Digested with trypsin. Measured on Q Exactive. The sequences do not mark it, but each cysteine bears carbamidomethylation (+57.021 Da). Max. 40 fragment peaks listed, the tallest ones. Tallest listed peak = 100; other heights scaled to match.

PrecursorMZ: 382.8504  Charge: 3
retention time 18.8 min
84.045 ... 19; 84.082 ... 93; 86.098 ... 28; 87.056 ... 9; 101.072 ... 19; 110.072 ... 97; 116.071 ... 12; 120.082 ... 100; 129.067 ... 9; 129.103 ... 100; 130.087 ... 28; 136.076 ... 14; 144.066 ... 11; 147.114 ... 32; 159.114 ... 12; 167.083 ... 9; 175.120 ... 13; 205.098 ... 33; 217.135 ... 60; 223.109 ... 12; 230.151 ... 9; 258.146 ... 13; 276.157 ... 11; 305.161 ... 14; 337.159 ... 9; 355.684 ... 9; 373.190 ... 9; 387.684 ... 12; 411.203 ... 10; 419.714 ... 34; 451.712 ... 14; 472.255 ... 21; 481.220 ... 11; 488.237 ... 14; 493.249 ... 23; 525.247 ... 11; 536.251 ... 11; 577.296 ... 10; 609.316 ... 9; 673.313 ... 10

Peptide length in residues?
The peptide is 10 residues long.

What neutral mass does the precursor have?
Subtract 1.00728 from the m/z and multiply the result by 3: 1145.529 Da.

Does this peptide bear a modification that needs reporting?
Yes, oxidation on M9.

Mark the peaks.
84.045 imm(Q-NH3) | 84.082 imm(K-NH3) | 87.056 imm(N) | 101.072 imm(Q) | 110.072 imm(H) | 120.082 imm(F) | 129.067 GA internal | 129.103 y1-H2O | 130.087 y1-NH3 | 147.114 y1 | 205.098 FG internal | 217.135 a2 | 230.151 y2-CH4SO | 305.161 y5-CH4SO^2+ | 337.159 y5^2+ | 355.684 y6-CH4SO^2+ | 373.190 b4 | 387.684 y6^2+ | 419.714 y8-CH4SO^2+ | 451.712 y8^2+ | 472.255 y4-CH4SO | 481.220 THNQ internal | 493.249 y9-CH4SO^2+ | 525.247 y9^2+ | 536.251 y4 | 609.316 y5-CH4SO | 673.313 y5

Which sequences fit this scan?
PFGATHNQM[Oxidation]K (99%)